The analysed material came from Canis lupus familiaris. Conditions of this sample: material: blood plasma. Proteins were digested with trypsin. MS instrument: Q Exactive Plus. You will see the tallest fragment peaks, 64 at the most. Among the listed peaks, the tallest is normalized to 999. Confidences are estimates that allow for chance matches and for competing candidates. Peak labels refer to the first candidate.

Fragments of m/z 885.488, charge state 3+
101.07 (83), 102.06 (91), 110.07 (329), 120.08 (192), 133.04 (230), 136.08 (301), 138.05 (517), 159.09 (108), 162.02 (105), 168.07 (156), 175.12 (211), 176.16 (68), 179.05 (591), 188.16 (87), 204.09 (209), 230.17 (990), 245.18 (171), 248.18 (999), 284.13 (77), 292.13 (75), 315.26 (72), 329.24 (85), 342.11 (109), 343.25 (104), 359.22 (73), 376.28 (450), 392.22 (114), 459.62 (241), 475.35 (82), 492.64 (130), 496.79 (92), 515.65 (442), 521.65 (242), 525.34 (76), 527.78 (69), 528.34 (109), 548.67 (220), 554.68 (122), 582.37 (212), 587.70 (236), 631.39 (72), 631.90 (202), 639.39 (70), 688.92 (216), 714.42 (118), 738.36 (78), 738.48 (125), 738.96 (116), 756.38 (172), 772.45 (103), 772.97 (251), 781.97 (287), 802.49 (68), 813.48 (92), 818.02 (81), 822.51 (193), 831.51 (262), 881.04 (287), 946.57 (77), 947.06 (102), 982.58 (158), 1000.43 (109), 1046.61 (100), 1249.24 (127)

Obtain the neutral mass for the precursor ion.
2653.442 Da, obtained as 3 × (m/z − 1.00728).

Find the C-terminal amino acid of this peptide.
Cysteine (C)

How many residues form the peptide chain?
21 residues in total.

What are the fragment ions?
179.05 y1+ +C[+57.0215] | 292.13 y2+ +I | 343.25 b1+ +[+229.1629]-L | 582.37 b7++ | 631.90 b8++ +V | 688.92 b9++ +N | 781.97 b11++ +VS | 831.51 b12++ +V | 881.04 b13++ +V | 946.57 b14++ +M | 1046.61 b16++ +AE | 772.97 b11-H2O++ | 822.51 b12-H2O++ | 315.26 a1+ | 102.06 immonium E | 110.07 immonium H | 133.04 immonium C(cam) | 230.17 intact tag | 947.06 b14++ isotope

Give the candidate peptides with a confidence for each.
[+229.1629]-LAGK[+229.1629]PTHVNVSVVMAEVDGIC[+57.0215], probability 0.99

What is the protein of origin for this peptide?
Ig-like domain-containing protein (A0A8C0Q611), residues 431 to 451; number of other genes with the same peptide: 9.

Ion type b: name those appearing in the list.
b1, b7, b8, b9, b11, b12, b13, b14 and b16.

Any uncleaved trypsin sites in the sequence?
No missed sites.

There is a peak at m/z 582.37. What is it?
That peak, m/z 582.37, is b7++: the first 7 residues (LAGKPTH), charge 2+.